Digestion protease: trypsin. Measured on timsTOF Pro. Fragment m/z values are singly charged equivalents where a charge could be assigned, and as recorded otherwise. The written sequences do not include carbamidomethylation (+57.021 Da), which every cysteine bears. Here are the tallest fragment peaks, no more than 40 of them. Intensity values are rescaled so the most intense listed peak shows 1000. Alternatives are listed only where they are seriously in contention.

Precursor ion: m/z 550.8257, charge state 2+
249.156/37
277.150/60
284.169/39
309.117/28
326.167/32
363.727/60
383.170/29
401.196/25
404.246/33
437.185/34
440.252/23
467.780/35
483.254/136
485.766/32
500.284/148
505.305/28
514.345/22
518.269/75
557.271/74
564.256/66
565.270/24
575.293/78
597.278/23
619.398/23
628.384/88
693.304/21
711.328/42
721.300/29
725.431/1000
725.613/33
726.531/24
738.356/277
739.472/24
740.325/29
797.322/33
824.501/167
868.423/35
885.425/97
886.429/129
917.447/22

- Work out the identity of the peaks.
  y4+ (500.284) | y5+ +K (628.384) | y6+ +P (725.431) | y7+ +V (824.501) | y4-NH3+ (483.254)

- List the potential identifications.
  IYVPKPLDR
Match probability: 99%